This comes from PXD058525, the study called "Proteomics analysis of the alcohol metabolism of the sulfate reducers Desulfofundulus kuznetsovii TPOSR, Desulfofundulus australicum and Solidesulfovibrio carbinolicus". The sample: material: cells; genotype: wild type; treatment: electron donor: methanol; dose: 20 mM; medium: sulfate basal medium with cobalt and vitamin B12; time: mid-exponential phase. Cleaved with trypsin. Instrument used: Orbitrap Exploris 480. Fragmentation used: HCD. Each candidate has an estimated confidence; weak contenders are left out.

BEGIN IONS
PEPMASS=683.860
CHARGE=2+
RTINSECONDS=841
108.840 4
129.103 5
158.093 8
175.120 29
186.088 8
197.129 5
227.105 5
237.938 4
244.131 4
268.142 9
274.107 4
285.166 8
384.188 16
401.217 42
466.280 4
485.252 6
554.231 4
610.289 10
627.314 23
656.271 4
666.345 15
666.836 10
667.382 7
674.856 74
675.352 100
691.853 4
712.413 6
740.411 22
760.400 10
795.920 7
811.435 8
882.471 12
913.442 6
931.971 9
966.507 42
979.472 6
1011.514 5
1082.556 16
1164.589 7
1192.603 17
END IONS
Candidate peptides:
1. QRAEAAIPEPER (0.99)
Modifications: none
Formula: C57H95N19O20
Share of listed intensity explained: 73%
Backbone bonds with an ion: 7 of 11
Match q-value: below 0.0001
Protein: Chemotaxis protein CheV (C3Y92_00410, A0A4P6HHG0)
Neutral mass: 1365.705 Da
Order not fixed by the main ion series: Q1-R2, A6-I7, P8-E9, P10-E11
Fragment matches:
* 158.09 = y1-NH3
* 175.12 = y1
* 227.11 = internal-PE
* 268.14 = b2-NH3
* 285.17 = b2
* 384.19 = y3-NH3
* 401.22 = y3
* 485.25 = b4
* 674.86 = p-H2O++
* 675.35 = p-NH3++
* 712.41 = a7
* 740.41 = b7
* 811.44 = y7
* 882.47 = y8
* 966.51 = b9
* 1011.51 = y9
* 1082.56 = y10
* 1192.60 = b11